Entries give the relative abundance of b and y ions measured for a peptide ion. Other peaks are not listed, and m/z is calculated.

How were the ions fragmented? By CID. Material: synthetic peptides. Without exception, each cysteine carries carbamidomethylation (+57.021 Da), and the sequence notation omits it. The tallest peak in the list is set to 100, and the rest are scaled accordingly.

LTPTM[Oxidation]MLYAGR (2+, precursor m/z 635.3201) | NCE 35
215.139,1 b2
303.178,1 y3
429.204,1 y7^2+
466.241,3 y4
528.254,100 y9^2+
560.275,1 b5
578.778,3 y10^2+
579.325,3 y5
710.365,1 y6
804.399,2 b7
857.401,1 y7
1055.501,7 y9

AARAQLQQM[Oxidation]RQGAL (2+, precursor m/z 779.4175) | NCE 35
498.278,13 b5
544.320,20 y5
585.812,27 b10^2+
594.811,13 y10^2+
611.362,7 b6
691.356,100 y6
713.870,20 b13^2+
739.421,67 b7
867.480,13 b8
1259.652,7 y11

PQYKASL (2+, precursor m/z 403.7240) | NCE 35
132.102,5 y1
219.134,12 y2
226.119,45 b2
290.171,2 y3
294.661,3 b5^2+
338.177,23 b6^2+
355.198,3 y6^2+
389.182,37 b3
418.266,8 y4
517.277,7 b4
581.329,100 y5
588.314,9 b5
675.346,9 b6
709.388,22 y6

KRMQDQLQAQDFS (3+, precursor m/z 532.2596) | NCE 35
253.118,5 y2
330.168,3 b5^2+
368.145,2 y3
450.740,3 b7^2+
514.769,16 b8^2+
550.287,9 b9^2+
567.241,2 y5
614.317,20 b10^2+
659.329,1 b5
671.830,84 b11^2+
695.299,59 y6
745.364,100 b12^2+
808.384,2 y7

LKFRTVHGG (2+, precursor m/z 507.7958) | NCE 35
242.186,4 b2
270.120,12 y3
369.188,1 y4
387.206,2 y7^2+
389.255,2 b3
441.769,100 b7^2+
451.254,11 y8^2+
470.236,32 y5
545.356,3 b4
626.337,4 y6
646.404,2 b5
745.472,17 b6
773.405,32 y7
882.531,2 b7

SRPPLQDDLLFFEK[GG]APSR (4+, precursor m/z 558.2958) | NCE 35
175.119,2 y1
180.106,2 y3^2+
215.624,2 y4^2+
219.627,8 b4^2+
244.140,20 b2
262.151,38 y2
267.812,2 y6^3+
276.169,13 b5^2+
336.693,13 y5^2+
340.198,100 b6^2+
341.193,21 b3
359.204,59 y3
365.858,1 y8^3+
397.711,15 b7^2+
401.214,8 y6^2+
403.552,2 y9^3+
430.241,26 y4
438.246,2 b4
441.247,6 y10^3+
455.225,14 b8^2+
474.749,24 y7^2+
479.589,3 y11^3+
511.767,65 b9^2+
517.932,8 y12^3+
548.283,48 y8^2+
551.330,41 b5
568.309,34 b10^2+
598.312,2 y14^3+
600.981,25 b14^3+
604.825,48 y9^2+
624.660,13 b15^3+
630.663,5 y15^3+
641.843,22 b11^2+
657.011,2 b16^3+
661.367,25 y10^2+
663.014,16 y16^3+
672.379,11 y5
679.389,11 b6
686.021,4 b17^3+
715.377,24 b12^2+
718.880,43 y11^2+
776.394,90 y12^2+
779.899,11 b13^2+
794.416,3 b7
801.421,7 y6
840.423,59 y13^2+
896.965,1 y14^2+
900.968,4 b14^2+
909.442,3 b8
936.486,3 b15^2+
948.490,4 y7
1022.527,2 b9
1095.558,3 y8

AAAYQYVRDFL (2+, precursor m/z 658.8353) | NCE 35
214.119,3 b3
279.170,3 y2
377.182,10 b4
394.197,5 y3
462.240,5 b8^2+
505.241,13 b5
519.754,36 b9^2+
550.298,54 y4
552.280,18 y8^2+
587.798,15 y9^2+
593.288,100 b10^2+
623.317,15 y10^2+
649.367,97 y5
668.304,8 b6
767.372,36 b7
812.430,28 y6
923.473,26 b8
940.489,26 y7
1038.500,36 b9
1103.552,8 y8
1185.569,10 b10